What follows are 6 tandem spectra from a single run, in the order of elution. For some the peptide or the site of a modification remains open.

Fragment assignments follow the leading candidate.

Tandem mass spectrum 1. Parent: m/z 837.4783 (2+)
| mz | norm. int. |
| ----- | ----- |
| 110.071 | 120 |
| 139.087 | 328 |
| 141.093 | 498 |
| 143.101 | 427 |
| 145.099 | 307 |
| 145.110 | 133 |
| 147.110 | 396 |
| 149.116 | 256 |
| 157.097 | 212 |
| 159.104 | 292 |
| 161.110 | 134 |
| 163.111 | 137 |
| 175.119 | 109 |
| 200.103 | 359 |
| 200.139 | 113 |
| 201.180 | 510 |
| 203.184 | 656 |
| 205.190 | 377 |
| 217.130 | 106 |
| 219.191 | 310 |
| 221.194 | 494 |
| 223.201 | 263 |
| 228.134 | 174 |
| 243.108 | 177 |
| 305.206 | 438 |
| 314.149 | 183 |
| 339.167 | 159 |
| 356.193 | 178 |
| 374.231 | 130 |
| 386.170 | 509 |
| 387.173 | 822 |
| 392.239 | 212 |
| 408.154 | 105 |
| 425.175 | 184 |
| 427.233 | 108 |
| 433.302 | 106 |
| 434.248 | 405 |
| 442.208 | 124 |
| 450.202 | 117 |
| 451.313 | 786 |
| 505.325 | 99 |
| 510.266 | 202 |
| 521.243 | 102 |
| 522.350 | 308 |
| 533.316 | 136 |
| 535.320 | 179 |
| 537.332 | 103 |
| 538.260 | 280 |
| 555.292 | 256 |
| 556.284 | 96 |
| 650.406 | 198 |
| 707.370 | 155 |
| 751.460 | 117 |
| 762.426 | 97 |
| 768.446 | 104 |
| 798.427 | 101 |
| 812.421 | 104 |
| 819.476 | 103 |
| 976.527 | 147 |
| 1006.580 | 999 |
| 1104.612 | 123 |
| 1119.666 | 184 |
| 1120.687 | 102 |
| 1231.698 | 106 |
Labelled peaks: 451.31 y1; 522.35 y2; 650.41 y4; 751.46 y5; 1006.58 y8; 1119.67 y9; 200.10 b3; 442.21 b5; 555.29 b6; 505.33 y2-NH3; 425.18 b5-NH3; 538.26 b6-NH3; 356.19 internal-QNI
Peptide call: GAAQNIIPASTGAAK[iTRAQ8plex]
Confidence in the match: very high
Bonds covered: 8 of 14

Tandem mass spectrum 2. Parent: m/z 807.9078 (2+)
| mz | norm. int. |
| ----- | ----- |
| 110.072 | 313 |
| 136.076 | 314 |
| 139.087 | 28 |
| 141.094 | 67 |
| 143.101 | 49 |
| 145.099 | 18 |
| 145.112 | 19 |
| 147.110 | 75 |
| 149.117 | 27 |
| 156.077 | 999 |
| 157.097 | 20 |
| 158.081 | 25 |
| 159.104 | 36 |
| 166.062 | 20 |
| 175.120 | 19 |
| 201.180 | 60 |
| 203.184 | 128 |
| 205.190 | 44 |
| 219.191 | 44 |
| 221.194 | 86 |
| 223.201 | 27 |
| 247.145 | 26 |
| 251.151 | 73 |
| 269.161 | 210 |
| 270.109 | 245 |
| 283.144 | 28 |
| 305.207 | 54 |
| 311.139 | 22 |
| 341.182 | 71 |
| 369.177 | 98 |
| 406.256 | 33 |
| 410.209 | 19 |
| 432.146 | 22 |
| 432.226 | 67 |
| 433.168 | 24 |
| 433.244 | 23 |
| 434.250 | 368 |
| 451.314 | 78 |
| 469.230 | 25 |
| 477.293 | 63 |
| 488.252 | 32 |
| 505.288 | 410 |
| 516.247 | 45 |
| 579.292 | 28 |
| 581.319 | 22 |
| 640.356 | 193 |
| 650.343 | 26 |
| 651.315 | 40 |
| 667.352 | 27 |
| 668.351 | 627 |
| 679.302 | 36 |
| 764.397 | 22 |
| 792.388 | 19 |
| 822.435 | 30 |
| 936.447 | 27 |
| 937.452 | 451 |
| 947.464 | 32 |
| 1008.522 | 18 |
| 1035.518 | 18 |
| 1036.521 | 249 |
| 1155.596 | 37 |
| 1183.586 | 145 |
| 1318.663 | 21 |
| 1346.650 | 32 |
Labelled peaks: 156.08 y1; 269.16 y2; 432.23 y3; 579.29 y4; 947.46 y8; 434.25 b1; 505.29 b2; 668.35 b3; 822.44 b5; 937.45 b6; 1036.52 b7; 1183.59 b8; 1346.65 b9; 251.15 y2-H2O; 650.34 b3-H2O; 406.26 a1; 477.29 a2; 640.36 a3; 1008.52 a7; 1155.60 a8; 1318.66 a9; 247.15 internal-VF; 270.11 internal-PGD; 283.14 internal-FY-CO; 311.14 internal-FY; 369.18 internal-PGDV; 433.17 internal-YPGD; 516.25 internal-PGDVF; 679.30 internal-PGDVFY; 110.07 imm. H; 136.08 imm. Y
Peptide call: [iTRAQ8plex]-EAYPGDVFYLH
Confidence in the match: very high
Bonds covered: 9 of 10

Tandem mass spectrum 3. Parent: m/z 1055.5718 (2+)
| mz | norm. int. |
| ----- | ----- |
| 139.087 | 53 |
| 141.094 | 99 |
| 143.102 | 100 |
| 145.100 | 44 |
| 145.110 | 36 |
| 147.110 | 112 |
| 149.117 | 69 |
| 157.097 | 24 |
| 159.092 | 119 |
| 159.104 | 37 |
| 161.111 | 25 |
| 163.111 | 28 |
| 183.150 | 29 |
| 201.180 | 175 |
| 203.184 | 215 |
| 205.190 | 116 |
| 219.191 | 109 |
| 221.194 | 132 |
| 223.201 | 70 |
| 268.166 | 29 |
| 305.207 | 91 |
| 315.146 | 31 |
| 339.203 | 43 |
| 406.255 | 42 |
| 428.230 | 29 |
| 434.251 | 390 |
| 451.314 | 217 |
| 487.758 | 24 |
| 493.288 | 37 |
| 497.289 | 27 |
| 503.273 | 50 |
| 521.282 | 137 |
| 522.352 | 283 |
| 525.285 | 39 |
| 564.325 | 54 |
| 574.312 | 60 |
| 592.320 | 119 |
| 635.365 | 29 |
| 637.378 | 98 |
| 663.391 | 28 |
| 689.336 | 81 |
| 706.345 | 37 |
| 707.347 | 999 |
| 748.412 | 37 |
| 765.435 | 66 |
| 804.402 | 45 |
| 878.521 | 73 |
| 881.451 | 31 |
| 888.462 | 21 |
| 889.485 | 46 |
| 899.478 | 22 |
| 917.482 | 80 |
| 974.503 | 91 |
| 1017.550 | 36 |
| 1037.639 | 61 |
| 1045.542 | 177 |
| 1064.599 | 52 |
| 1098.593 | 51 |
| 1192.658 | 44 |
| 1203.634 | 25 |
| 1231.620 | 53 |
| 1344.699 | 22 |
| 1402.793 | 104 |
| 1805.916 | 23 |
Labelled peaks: 451.31 y1; 522.35 y2; 637.38 y3; 765.44 y4; 878.52 y5; 1064.60 y6; 1192.66 y8; 1402.79 y10; 434.25 b1; 521.28 b2; 592.32 b3; 707.35 b4; 804.40 b5; 917.48 b6; 974.50 b7; 1045.54 b8; 1231.62 b9; 1344.70 b10; 748.41 y4-NH3; 503.27 b2-H2O; 574.31 b3-H2O; 689.34 b4-H2O; 899.48 b6-H2O; 406.26 a1; 493.29 a2; 564.33 a3; 889.49 a6; 1017.55 a8; 268.17 internal-PLG; 315.15 internal-GAW; 339.20 internal-PLGA; 428.23 internal-WLQ; 159.09 imm. W
Peptide call: [iTRAQ8plex]-ESADPLGAWLQDAK[iTRAQ8plex] picked at isotope +1
Confidence in the match: very high
Bonds covered: 13 of 13

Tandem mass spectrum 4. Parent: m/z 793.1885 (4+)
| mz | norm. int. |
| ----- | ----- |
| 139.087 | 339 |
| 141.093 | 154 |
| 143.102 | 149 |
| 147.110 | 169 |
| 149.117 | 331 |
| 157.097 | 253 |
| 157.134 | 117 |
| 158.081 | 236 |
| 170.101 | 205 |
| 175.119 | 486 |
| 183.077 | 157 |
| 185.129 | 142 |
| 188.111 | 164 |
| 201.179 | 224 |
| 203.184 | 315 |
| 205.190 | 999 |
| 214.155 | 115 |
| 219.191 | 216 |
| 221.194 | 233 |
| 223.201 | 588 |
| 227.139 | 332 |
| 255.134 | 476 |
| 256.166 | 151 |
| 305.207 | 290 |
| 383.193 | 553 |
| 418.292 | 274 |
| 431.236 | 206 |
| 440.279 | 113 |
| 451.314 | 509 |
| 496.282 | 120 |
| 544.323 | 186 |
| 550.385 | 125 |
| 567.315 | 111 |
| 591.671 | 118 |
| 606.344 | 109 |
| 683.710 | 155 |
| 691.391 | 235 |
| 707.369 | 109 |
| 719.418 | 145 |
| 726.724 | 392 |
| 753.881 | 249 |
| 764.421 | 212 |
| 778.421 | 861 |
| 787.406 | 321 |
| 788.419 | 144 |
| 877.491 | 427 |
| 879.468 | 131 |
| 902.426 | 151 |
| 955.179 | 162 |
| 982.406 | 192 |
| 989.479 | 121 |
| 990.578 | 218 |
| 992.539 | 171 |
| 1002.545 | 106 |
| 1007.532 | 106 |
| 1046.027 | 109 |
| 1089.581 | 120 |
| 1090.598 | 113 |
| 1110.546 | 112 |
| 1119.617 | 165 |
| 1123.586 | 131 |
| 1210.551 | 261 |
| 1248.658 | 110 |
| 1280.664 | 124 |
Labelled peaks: 175.12 y1; 431.24 y3; 544.32 y4; 691.39 y5; 778.42 y6; 877.49 y7; 990.58 y8; 1119.62 y9; 1248.66 y10; 606.34 b5^2+; 591.67 b7^3+; 683.71 b9^3+; 1089.58 b10^2+; 726.72 b10^3+; 764.42 b11^3+; 753.88 y12-H2O^2+; 788.42 precursor-NH3^4+
Peptide call: [iTRAQ8plex]-SEK[iTRAQ8plex]EEK[iTRAQ8plex]EFEELVSFIQQR picked at isotope +2
Confidence in the match: very high
Bonds covered: 11 of 17

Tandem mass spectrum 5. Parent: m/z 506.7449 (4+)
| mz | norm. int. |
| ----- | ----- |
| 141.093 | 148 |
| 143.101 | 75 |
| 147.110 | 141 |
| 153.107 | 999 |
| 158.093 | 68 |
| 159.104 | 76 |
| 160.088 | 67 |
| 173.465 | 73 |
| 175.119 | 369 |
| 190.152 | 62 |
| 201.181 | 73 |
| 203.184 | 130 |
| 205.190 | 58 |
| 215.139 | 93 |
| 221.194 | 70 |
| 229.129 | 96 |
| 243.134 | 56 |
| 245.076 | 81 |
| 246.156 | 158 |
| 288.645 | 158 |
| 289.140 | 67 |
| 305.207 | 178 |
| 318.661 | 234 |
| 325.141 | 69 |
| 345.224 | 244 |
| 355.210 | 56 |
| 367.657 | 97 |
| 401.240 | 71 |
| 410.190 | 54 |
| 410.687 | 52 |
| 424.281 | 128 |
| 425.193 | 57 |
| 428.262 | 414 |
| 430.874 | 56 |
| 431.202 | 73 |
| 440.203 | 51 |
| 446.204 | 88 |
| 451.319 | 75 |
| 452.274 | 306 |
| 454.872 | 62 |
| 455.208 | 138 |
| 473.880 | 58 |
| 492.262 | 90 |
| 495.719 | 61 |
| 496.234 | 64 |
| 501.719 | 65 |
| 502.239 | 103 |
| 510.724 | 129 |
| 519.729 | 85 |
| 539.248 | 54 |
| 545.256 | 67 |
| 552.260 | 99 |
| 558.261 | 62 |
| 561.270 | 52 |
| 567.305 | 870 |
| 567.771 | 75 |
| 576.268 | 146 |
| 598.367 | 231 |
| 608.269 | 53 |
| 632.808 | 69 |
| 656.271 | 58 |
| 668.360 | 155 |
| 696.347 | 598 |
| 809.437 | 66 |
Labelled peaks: 175.12 y1; 246.16 y2; 345.22 y3; 492.26 y4; 608.27 y11^2+; 452.27 b1; 567.31 b2; 696.35 b3; 809.44 b4; 158.09 y1-NH3; 229.13 y2-NH3; 428.26 y4-CH4SO; 598.37 y6-CH4SO; 576.27 y11-CH4SO^2+; 424.28 a1; 668.36 a3; 502.24 precursor-H2O^4+
Peptide call: [iTRAQ8plex]-FDEILEASDGIM[Oxidation]VAR with a calcium ion in place of two protons (+37.947 Da); the site is not settled
Confidence in the match: high

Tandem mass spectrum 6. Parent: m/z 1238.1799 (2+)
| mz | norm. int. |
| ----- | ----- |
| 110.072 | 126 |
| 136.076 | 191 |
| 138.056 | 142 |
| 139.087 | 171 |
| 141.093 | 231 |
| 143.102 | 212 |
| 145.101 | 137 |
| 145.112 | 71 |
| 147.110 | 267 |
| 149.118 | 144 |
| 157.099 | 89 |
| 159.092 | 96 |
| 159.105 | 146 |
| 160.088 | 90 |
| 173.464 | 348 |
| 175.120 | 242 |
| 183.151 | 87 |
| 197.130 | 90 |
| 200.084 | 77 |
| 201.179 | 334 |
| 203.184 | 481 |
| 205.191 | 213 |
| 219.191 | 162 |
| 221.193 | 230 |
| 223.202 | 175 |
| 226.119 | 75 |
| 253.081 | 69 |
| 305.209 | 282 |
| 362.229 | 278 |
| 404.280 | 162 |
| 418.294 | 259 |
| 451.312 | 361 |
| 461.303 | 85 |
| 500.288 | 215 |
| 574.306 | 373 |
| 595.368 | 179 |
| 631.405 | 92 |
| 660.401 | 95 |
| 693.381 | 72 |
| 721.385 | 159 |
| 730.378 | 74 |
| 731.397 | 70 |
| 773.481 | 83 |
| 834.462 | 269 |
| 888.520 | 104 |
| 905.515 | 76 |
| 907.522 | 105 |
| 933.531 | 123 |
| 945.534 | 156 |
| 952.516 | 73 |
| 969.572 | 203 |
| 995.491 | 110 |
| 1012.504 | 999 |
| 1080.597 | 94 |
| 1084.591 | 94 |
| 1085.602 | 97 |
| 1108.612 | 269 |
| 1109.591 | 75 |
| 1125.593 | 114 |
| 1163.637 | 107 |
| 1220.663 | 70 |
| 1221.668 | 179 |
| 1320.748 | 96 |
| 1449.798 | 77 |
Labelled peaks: 451.31 y1; 595.37 y3; 969.57 y7; 1084.59 y8; 362.23 b1; 574.31 b3; 721.39 b4; 834.46 b5; 933.53 b6; 1163.64 b8; 693.38 a4; 305.21 whole tag; 1085.60 y8 M+1
Peptide call: [iTRAQ8plex]-GPDFLVTEVEN[Deamidated]GGFLGSK[iTRAQ8plex]
Confidence in the match: moderate
Next best: [iTRAQ8plex]-GPDFLVTEVENGGFLGSK[iTRAQ8plex] picked at isotope +1 (very low)

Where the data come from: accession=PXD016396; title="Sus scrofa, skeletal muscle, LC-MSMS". Species: Sus scrofa domesticus. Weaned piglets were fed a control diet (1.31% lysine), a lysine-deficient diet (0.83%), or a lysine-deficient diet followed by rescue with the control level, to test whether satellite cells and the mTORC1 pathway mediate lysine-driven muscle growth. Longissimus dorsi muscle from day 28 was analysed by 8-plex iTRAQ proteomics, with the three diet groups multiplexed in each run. Experimental condition: run type: fraction series; strain: Duroc x Landrace x Large White crossbred; material: longissimus dorsi skeletal muscle; multiplexed diets: control (1.31% lysine), lysine deficiency (0.83% lysine), lysine rescue, pooled reference; fraction: 12. Digestion was done with trypsin. MS2 spectra: HCD, acquired on Orbitrap Fusion.